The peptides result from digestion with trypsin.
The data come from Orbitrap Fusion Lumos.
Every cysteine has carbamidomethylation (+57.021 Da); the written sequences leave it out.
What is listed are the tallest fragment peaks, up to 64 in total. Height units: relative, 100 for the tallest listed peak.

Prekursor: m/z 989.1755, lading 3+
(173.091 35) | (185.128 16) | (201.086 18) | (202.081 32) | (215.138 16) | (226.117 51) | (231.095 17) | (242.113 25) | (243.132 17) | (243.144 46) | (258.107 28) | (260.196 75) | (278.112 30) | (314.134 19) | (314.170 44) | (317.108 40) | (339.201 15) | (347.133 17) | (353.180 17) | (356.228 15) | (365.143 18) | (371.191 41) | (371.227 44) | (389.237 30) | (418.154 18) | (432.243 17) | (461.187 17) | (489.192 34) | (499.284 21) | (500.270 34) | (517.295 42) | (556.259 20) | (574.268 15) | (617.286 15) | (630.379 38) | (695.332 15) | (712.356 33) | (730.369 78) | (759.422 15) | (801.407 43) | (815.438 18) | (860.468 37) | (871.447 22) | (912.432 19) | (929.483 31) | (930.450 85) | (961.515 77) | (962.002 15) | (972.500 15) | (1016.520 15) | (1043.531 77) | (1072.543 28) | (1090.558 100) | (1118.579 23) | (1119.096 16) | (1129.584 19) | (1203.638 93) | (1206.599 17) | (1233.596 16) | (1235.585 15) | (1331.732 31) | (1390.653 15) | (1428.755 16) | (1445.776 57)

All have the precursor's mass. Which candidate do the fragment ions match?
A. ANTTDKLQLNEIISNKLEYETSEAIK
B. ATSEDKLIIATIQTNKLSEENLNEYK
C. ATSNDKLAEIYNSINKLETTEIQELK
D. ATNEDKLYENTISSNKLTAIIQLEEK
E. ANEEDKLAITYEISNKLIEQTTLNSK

The answer is ATSNDKLAEIYNSINKLETTEIQELK, option C. Matched b and y ions by option: 1 for A, 1 for B, 21 for C, 2 for D and 0 for E.

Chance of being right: 0.99
Ion assignments: 260.20 = y2 | 389.24 = y3 | 517.30 = y4 | 630.38 = y5 | 759.42 = y6 | 860.47 = y7 | 961.52 = y8 | 1090.56 = y9 | 1203.64 = y10 | 1331.73 = y11 | 1445.78 = y12 | 962.00 = y16^2+ | 1118.58 = y19^2+ | 173.09 = b2 | 489.19 = b5 | 617.29 = b6 | 730.37 = b7 | 801.41 = b8 | 930.45 = b9 | 1043.53 = b10 | 1206.60 = b11 | 371.23 = y3-H2O | 499.28 = y4-H2O | 500.27 = y4-NH3 | 1072.54 = y9-H2O | 1428.76 = y12-NH3 | 242.11 = b3-H2O | 712.36 = b7-H2O | 912.43 = b9-H2O | 1390.65 = b13-NH3 | 695.33 = b13-H2O^2+ | 929.48 = b17-H2O^2+ | 185.13 = internal LA | 201.09 = internal AE | 202.08 = internal SN | 215.14 = internal EI-CO | 231.10 = internal ET | 243.13 = internal EI | 243.14 = internal NK | 258.11 = internal QE | 278.11 = internal YN | 314.17 = internal LAE | 317.11 = internal SND | 347.13 = internal YNS-H2O | 353.18 = internal EIQ-H2O | 356.23 = internal INK | 365.14 = internal YNS | 371.19 = internal EIQ | 418.15 = internal TSND | 461.19 = internal ETTE